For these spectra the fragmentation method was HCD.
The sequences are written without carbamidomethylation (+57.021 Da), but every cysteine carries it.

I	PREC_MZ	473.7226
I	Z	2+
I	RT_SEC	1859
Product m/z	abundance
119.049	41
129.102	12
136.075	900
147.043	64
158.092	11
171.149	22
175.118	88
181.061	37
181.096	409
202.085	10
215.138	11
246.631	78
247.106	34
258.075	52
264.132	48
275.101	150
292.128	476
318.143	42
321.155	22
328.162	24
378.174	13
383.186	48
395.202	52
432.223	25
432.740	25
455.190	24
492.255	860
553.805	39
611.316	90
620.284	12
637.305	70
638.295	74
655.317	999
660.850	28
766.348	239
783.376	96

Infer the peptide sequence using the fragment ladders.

Charge 2+ and m/z 473.7226 put the neutral mass of the precursor at 945.431 Da.

The y series is read from the C-terminus and starts from water plus a proton (19.018):
y1 175.118: +156.100 = R
y3 395.202: +220.084 = a gap that may be G + Y (this step gives no order)
y4 492.255: +97.053 = P
y5 655.317: +163.062 = Y
y6 783.376: +128.059 = Q
From the end of the y ladder to the whole peptide (MH+): 163.06 = Y

b ladder as read from the N-terminus, with a proton (1.007) as the base:
b2 292.128: +291.121 = a gap that may be Q + Y (this step gives no order)
b3 455.190: +163.062 = Y

The steps fix YQYP(220.084 Da)R, where a mass stands for residues that they leave open.

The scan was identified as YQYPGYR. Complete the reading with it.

The gap of 220.084 is GY, calculated 220.085.
Peptide mass: 945.434 Da (calculated).

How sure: very strong
Peaks accounted for: 655.317 y5+ | 136.075 immonium Y | 492.255 y4+ | 292.128 b2+ | 766.348 y6-NH3+ | 275.101 b2-NH3+ | 783.376 y6+ | 175.118 y1+ | 246.631 y4++ | 638.295 y5-NH3+ | 395.202 y3+ | 264.132 a2+ | 318.143 internal YPG | 455.190 b3+ | 328.162 y5++ | 321.155 y2-NH3+ | 378.174 y3-NH3+ | 158.092 y1-NH3+